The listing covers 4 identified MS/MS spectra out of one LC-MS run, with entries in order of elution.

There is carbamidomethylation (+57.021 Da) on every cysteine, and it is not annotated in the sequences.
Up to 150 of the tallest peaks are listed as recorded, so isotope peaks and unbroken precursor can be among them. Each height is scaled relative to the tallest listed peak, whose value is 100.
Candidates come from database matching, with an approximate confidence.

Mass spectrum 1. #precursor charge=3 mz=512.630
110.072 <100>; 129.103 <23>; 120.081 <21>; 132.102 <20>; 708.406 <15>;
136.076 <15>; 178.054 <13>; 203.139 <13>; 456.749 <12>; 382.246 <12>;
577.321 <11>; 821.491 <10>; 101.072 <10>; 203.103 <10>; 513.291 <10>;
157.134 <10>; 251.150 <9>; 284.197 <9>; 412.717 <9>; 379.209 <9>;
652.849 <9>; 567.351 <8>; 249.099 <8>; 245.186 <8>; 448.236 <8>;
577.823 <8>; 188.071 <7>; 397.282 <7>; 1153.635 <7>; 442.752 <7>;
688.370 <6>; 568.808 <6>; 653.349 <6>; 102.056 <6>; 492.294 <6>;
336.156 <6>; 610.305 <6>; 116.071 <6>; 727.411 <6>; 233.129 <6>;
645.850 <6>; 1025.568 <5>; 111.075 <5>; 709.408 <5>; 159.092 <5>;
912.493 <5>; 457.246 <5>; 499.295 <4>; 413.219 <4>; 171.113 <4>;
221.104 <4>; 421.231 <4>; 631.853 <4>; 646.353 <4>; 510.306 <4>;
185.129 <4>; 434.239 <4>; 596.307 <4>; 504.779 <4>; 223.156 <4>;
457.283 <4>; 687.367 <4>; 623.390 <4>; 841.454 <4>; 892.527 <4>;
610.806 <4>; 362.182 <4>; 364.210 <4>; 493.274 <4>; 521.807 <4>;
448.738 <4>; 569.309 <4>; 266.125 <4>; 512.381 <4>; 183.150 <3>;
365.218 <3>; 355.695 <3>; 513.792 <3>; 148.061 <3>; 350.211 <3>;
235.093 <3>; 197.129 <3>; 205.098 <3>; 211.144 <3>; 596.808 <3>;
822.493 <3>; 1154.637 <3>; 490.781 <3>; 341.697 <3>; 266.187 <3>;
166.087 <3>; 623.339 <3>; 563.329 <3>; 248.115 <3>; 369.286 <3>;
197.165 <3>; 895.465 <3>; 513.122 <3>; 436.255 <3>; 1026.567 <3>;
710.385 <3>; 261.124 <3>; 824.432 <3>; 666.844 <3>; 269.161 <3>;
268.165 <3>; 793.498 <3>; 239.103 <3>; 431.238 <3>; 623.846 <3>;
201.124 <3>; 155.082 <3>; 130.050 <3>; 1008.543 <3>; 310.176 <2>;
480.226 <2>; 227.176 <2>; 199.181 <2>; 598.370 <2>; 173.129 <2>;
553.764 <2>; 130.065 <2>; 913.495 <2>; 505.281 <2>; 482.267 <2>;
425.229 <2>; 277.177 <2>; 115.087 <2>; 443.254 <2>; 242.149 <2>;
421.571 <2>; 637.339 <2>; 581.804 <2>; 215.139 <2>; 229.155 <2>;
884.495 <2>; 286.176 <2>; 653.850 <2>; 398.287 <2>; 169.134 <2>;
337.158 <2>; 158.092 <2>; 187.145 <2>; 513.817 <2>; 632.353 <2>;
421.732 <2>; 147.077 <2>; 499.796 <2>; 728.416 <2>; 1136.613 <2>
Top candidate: KLREAENALQHLL as its M+1 isotope
Estimated confidence: 99%
Formula: C67H115N21O20
Peak identities: 110.072 imm H | 132.102 y1 | 456.749 b8^2+ | 382.246 y3 | 577.321 b10^2+ | 101.072 imm Q | 412.717 b7-NH3^2+ | 379.209 int. LQH | 245.186 y2 | 448.236 b8-NH3^2+ | 577.823 b10^2+ 13C | 1153.635 b10 | 568.808 b10-NH3^2+ | 102.056 imm E | 492.294 y4-H2O | 727.411 b6 | 645.850 b11^2+ | 1025.568 b9 | 111.075 imm H 13C | 912.493 b8 | 457.246 b8^2+ 13C | 413.219 b7-NH3^2+ 13C | 421.231 b7^2+ | 646.353 b11^2+ 13C | 510.306 y4 | 504.779 y9^2+ | 623.390 y5 | 841.454 b7 | 364.210 b6^2+ | 493.274 y4-NH3 | 448.738 b8-NH3^2+ 13C | 569.309 b10-NH3^2+ 13C | 355.695 b6-NH3^2+ | 1154.637 b10 13C | 895.465 b8-NH3 | 1026.567 b9 13C | 710.385 b6-NH3 | 824.432 b7-NH3 | 1008.543 y9 | 227.176 y2-H2O | 598.370 b5 | 913.495 b8 13C | 505.281 y9^2+ 13C | 637.339 b11-NH3^2+ | 884.495 a8 | 421.732 b7^2+ 13C | 728.416 b6 13C | 1136.613 b10-NH3

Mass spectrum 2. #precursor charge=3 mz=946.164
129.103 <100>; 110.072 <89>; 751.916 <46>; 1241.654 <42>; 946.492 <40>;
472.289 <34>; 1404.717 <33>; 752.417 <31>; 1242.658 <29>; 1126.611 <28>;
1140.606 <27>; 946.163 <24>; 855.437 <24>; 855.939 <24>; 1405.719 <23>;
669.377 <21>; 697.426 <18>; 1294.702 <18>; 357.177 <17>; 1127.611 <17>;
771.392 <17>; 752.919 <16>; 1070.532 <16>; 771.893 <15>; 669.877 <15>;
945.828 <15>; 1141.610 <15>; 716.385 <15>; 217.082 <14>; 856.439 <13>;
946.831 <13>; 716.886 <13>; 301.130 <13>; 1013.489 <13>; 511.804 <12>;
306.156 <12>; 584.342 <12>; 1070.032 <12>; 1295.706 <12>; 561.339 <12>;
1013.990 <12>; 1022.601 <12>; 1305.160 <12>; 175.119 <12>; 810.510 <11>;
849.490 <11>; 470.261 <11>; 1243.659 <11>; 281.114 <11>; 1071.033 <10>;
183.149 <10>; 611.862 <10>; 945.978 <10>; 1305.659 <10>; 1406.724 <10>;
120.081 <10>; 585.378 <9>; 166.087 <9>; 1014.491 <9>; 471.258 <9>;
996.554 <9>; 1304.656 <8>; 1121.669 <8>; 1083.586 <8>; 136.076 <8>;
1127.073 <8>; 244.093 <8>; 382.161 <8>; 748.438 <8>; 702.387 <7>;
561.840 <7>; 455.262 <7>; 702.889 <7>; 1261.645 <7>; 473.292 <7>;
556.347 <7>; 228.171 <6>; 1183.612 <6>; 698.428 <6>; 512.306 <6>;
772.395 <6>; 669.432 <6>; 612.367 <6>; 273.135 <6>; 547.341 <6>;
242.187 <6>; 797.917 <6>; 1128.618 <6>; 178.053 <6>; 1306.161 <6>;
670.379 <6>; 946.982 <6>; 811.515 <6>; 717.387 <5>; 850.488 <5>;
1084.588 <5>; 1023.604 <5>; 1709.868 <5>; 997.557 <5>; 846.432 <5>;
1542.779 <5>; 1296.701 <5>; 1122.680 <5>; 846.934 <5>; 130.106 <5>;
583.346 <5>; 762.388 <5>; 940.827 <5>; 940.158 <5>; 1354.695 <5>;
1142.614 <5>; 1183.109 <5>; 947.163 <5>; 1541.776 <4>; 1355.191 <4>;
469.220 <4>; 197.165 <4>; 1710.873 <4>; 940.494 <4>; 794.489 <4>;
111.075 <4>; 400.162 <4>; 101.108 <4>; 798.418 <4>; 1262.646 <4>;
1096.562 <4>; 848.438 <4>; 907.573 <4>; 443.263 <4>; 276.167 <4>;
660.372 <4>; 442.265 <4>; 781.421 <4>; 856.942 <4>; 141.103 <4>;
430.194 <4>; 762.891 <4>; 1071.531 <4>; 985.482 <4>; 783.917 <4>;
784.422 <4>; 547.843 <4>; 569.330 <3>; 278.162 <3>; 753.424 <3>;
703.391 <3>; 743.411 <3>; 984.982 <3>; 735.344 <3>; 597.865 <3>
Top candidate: KVGGELILGGSDPAHYTGSFTYLPVTR as its M+1 isotope
Estimated confidence: 99%
Formula: C129H199N33O39
Peak identities: 110.072 imm H | 1241.654 y11 | 946.492 parent^3+ 13C2 | 472.289 y4 | 1404.717 y12 | 1242.658 y11 13C | 1126.611 b12 | 1140.606 y10 | 946.163 parent^3+ 13C | 855.437 y15^2+ | 855.939 y15^2+ 13C | 1405.719 y12 13C | 697.426 b7 | 1294.702 b14 | 357.177 int. GGEL | 1127.611 b12 13C | 771.392 y13^2+ | 1070.532 y20^2+ 13C | 771.893 y13^2+ 13C | 945.828 parent^3+ | 1141.610 y10 13C | 716.385 b15^2+ | 856.439 y15^2+ 13C2 | 946.831 parent^3+ 13C3 | 716.886 b15^2+ 13C | 301.130 int. HY | 1013.489 y19^2+ | 306.156 int. PAH | 584.342 b6 | 1070.032 y20^2+ | 1295.706 b14 13C | 1013.990 y19^2+ 13C | 1305.160 y25^2+ 13C | 175.119 y1 | 810.510 b8 | 849.490 y7 | 1243.659 y11 13C2 | 1071.033 y20^2+ 13C2 | 1305.659 y25^2+ 13C2 | 1406.724 y12 13C2 | 120.081 imm F | 585.378 y5 | 1014.491 y19^2+ 13C2 | 471.258 b5 | 996.554 y8 | 1304.656 y25^2+ | 1083.586 y9 | 136.076 imm Y | 244.093 int. GGE | 748.438 y6 | 455.262 y4-NH3 | 473.292 y4 13C | 556.347 a6 | 228.171 b2 | 1183.612 y22^2+ 13C | 698.428 b7 13C | 772.395 y13^2+ 13C2 | 669.432 a7 | 273.135 int. HY-CO | 797.917 b16^2+ | 1128.618 b12 13C2 | 1306.161 y25^2+ 13C3 | 811.515 b8 13C | 717.387 b15^2+ 13C2 | 850.488 y7 13C | 1084.588 y9 13C | 1709.868 y15 | 997.557 y8 13C | 846.432 y15-H2O^2+ | 1542.779 y13 13C | 1296.701 b14 13C2 | 846.934 y15-H2O^2+ 13C | 762.388 y13-H2O^2+ | 1142.614 y10 13C2 | 1183.109 y22^2+ | 1541.776 y13 | 469.220 int. PAHY | 1710.873 y15 13C | 111.075 imm H 13C | 101.108 a1 | 798.418 b16^2+ 13C | 848.438 b17^2+ | 443.263 a5 | 276.167 y2 | 856.942 y15^2+ 13C3 | 762.891 y13-H2O^2+ 13C | 1071.531 y20^2+ 13C3 | 985.482 y18^2+ 13C | 984.982 y18^2+

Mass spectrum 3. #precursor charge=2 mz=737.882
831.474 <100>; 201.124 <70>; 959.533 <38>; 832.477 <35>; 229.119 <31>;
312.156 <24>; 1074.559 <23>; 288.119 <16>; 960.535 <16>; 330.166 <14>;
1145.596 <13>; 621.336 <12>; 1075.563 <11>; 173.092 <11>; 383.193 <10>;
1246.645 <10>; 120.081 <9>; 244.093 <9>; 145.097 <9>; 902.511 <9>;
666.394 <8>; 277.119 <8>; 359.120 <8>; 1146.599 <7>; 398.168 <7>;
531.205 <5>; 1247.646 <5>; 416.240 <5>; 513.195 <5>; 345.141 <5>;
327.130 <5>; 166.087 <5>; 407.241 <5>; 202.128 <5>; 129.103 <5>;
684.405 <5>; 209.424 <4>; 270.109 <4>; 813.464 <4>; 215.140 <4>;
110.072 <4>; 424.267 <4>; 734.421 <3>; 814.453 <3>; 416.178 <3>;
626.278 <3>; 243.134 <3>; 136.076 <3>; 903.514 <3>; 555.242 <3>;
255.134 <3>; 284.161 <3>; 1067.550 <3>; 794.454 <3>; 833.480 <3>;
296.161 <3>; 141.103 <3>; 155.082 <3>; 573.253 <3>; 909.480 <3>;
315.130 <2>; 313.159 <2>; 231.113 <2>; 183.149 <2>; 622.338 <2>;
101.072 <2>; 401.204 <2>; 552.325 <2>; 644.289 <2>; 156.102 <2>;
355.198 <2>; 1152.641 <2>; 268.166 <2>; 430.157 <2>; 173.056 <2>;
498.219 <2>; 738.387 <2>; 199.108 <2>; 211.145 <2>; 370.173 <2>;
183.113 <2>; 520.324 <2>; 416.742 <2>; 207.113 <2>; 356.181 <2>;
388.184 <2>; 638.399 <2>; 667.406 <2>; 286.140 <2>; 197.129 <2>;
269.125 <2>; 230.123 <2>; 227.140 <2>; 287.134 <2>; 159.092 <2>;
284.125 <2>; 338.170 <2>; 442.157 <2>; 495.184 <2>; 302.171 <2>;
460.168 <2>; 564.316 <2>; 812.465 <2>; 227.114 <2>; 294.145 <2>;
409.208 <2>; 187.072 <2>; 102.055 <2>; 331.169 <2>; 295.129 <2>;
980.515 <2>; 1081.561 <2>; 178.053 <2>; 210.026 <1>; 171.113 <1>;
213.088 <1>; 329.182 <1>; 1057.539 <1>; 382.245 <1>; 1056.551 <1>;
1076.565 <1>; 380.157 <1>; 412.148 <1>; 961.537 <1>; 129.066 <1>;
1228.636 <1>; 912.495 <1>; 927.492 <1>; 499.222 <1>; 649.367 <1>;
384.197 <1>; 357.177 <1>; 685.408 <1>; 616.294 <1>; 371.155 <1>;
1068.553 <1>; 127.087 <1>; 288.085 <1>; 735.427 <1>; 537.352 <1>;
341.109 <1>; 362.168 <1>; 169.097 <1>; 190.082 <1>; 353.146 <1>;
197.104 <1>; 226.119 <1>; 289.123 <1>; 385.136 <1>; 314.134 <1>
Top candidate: DITADGAPLGRIEF
Estimated confidence: 99%
Formula: C65H103N17O22
Peak identities: 831.474 y7 | 201.124 a2 | 959.533 y9 | 832.477 y7 13C | 229.119 b2 | 312.156 b3-H2O | 1074.559 y10 | 288.119 int. TAD | 960.535 y9 13C | 330.166 b3 | 1145.596 y11 | 621.336 y5 | 1075.563 y10 13C | 173.092 int. TA | 383.193 b4-H2O | 1246.645 y12 | 120.081 imm F | 244.093 int. ADG | 145.097 int. TA-CO | 902.511 y8 | 666.394 int. PLGRIE | 277.119 y2-H2O | 1146.599 y11 13C | 1247.646 y12 13C | 416.240 y7^2+ | 345.141 int. TADG | 166.087 y1 | 202.128 a2 13C | 270.109 int. TAD-H2O | 813.464 y7-H2O | 215.140 int. IT | 424.267 int. PLGR | 734.421 y6 | 814.453 y7-NH3 | 626.278 b7-H2O | 243.134 int. IE | 903.514 y8 13C | 555.242 b6-H2O | 1067.550 b11 | 833.480 y7 13C2 | 141.103 int. AP-CO | 155.082 int. TA-H2O | 573.253 b6 | 315.130 int. ADGA | 313.159 b3-H2O 13C | 183.149 int. PL-CO | 622.338 y5 13C | 101.072 int. GA-CO | 401.204 b4 | 644.289 b7 | 268.166 int. PLG | 173.056 int. DG | 498.219 b5-H2O | 211.145 int. PL | 416.742 y7^2+ 13C | 197.129 int. IT-H2O | 230.123 b2 13C | 302.171 a3 | 564.316 y4 | 187.072 int. AD | 102.055 imm E | 331.169 b3 13C | 295.129 y2 | 171.113 int. LG | 1057.539 y10-NH3 | 1056.551 y10-H2O | 1076.565 y10 13C2 | 961.537 y9 13C2 | 129.066 int. GA | 1228.636 y12-H2O | 499.222 b5-H2O 13C | 384.197 b4-H2O 13C | 616.294 a7 | 1068.553 b11 13C | 735.427 y6 13C | 537.352 int. PLGRI | 169.097 int. AP | 226.119 int. GAP | 289.123 int. TAD 13C

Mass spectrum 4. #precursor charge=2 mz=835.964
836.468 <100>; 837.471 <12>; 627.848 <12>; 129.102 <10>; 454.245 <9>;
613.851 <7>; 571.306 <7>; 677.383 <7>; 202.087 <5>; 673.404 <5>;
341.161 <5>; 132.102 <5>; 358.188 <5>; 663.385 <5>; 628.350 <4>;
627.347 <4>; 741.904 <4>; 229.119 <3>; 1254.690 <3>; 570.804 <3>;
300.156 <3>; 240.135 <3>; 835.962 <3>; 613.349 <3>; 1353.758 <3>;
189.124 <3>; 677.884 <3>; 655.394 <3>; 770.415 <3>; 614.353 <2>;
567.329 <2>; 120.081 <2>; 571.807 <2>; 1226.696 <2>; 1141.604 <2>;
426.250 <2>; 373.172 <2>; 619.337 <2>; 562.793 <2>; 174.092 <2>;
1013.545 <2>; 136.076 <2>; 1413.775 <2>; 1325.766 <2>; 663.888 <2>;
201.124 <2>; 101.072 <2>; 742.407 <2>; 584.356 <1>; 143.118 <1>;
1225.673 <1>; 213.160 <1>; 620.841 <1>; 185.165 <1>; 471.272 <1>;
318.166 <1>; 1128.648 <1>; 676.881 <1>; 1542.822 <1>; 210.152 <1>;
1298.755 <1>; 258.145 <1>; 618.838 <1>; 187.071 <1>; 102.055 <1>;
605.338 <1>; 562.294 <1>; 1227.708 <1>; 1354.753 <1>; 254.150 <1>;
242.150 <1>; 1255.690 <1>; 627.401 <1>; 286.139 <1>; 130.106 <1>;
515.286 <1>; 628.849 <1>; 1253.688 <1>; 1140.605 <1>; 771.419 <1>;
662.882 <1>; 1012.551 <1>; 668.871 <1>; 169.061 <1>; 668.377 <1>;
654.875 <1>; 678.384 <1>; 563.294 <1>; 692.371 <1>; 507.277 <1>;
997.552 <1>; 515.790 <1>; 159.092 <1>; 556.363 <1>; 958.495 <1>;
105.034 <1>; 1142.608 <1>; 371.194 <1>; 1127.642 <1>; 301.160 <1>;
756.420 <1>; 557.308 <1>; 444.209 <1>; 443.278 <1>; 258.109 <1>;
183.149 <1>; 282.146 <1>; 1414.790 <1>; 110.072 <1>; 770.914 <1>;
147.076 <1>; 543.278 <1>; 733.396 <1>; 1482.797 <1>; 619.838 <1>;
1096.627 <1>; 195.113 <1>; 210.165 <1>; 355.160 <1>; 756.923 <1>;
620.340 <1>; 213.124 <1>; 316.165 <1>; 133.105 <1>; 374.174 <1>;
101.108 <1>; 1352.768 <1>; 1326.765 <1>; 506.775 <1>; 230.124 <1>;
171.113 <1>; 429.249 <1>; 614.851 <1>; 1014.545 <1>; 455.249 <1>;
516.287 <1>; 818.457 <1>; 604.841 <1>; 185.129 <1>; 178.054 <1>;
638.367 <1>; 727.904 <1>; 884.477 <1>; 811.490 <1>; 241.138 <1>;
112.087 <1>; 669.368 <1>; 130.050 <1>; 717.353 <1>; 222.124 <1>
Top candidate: KEDAVARIEQLVEGL as its M+1 isotope
Estimated confidence: 99%
Formula: C72H124N20O25
Peak identities: 627.848 b11^2+ 13C | 571.306 b10^2+ 13C | 677.383 b12^2+ 13C | 132.102 y1 | 628.350 b11^2+ 13C2 | 627.347 b11^2+ | 1254.690 b11 13C | 570.804 b10^2+ | 300.156 y3-H2O | 240.135 b2-H2O | 189.124 y2 | 677.884 b12^2+ 13C2 | 770.415 b7 | 571.807 b10^2+ 13C2 | 1141.604 b10 13C | 373.172 b3 | 619.337 b11-NH3^2+ 13C | 562.793 b10-NH3^2+ 13C | 101.072 imm Q | 318.166 y3 | 1128.648 y10 13C | 676.881 b12^2+ | 258.145 b2 | 618.838 b11-NH3^2+ | 102.055 imm E | 562.294 b10-NH3^2+ | 242.150 int. AVA | 1255.690 b11 13C2 | 286.139 int. DAV | 515.286 a5 | 628.849 b11^2+ 13C3 | 1253.688 b11 | 1140.605 b10 | 771.419 b7 13C | 1012.551 b9 | 678.384 b12^2+ 13C3 | 563.294 b10-NH3^2+ 13C2 | 507.277 b9^2+ 13C | 1142.608 b10 13C2 | 371.194 int. IEQ | 1127.642 y10 | 301.160 y3-H2O 13C | 444.209 b4 | 543.278 b5 | 619.838 b11-NH3^2+ 13C2 | 355.160 b3-H2O | 620.340 b11-NH3^2+ 13C3 | 133.105 y1 13C | 374.174 b3 13C | 101.108 a1 | 506.775 b9^2+ | 171.113 y2-H2O | 516.287 a5 13C | 241.138 b2-H2O 13C | 112.087 imm R-NH3

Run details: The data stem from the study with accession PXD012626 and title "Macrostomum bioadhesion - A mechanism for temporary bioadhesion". The sample comes from Macrostomum lignano. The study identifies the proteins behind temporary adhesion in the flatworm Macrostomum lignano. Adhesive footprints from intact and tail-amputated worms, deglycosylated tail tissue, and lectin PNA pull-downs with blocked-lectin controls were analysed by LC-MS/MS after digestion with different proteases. Sample details: strain: DV1; material: tail tissue; extract: deglycosylated. Cleavage enzyme: Lys-N. How were the spectra acquired? On Q Exactive, using HCD.